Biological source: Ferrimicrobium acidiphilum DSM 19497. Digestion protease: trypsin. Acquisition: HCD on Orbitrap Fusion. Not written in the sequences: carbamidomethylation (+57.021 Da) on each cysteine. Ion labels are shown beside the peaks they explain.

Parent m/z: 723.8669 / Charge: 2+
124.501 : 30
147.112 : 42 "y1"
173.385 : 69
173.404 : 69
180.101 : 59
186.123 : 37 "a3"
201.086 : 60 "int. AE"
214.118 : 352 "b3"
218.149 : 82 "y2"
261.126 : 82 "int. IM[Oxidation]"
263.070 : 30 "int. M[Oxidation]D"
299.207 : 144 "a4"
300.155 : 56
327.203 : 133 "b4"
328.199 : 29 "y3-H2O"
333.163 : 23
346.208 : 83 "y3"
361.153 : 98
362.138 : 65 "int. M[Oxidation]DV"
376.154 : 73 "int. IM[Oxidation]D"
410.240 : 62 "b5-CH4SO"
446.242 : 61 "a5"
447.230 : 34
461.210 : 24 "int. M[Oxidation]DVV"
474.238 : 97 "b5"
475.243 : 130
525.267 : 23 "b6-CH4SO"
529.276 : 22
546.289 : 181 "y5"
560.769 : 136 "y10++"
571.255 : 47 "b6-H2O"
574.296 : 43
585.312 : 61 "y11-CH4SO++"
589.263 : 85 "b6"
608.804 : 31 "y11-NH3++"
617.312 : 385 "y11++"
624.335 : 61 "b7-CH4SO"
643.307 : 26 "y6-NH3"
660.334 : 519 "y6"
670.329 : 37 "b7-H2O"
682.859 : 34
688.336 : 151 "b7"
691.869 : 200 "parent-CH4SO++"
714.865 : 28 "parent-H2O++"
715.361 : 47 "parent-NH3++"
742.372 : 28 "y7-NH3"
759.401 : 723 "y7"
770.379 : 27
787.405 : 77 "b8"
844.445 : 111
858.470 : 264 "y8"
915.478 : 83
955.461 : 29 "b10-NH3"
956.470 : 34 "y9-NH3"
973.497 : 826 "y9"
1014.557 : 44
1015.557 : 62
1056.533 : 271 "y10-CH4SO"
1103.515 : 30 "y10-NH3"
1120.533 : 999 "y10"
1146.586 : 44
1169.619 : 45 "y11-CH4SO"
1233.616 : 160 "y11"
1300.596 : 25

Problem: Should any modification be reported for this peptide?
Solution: Affirmative: oxidation on M5.

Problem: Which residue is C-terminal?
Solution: Lysine, symbol K.

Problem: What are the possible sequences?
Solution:
- GGVIM[Oxidation]DVVNAEQAK - 99%

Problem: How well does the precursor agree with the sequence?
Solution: Calculation gives m/z 723.8665, hence an error of +0.6 ppm.

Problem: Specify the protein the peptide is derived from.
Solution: Pyridoxal 5'-phosphate synthase subunit PdxS (pdxS, A0A0D8FYU8), residues 21 to 34.